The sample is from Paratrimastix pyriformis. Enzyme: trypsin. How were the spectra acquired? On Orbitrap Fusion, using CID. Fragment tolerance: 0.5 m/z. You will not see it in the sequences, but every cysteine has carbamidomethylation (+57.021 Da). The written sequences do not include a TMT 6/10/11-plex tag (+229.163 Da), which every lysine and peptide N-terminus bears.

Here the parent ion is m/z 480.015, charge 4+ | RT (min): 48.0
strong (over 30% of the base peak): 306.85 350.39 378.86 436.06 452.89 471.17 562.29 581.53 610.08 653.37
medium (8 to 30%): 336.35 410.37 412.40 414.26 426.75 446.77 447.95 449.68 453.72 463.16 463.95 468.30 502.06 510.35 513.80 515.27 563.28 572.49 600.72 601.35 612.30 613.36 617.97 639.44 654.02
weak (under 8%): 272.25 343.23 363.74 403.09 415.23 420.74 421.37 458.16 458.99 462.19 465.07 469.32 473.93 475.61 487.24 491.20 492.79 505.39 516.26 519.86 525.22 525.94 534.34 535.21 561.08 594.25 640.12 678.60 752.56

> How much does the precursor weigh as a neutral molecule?
1916.031 Da, found by subtracting 1.00728 from the m/z and multiplying the difference by 4.

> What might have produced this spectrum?
- FGGAHGPRPQAPTAAPR	99%

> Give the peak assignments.
mz,ion
610.08,y12 2+
436.06,b11 3+
653.37,b11 2+
581.53,y11 2+
562.29,b4
452.89,y13 3+
350.39,b5 2+
378.86,b6 2+
306.85,y6 2+
412.40,b10 3+
612.30,y6
617.97,b10 2+
414.26,y4
515.27,y5
563.28,b4 isotope
613.36,y6 isotope
491.20,b3
516.26,y5 isotope
343.23,y3
505.39,b8 2+
272.25,y2
415.23,y4 isotope
752.56,b13 2+

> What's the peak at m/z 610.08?
The ion observed at m/z 610.08 is y12 2+. It represents the last 12 residues (GPRPQAPTAAPR), charge 2+.

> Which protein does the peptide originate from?
Pumilio 5 (PAPYR_7762, A0ABQ8UDS5), residues 455 to 471.

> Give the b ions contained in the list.
b3, b4, b5, b6, b8, b10, b11 and b13.

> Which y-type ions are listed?
y2, y3, y4, y5, y6, y11, y12 and y13.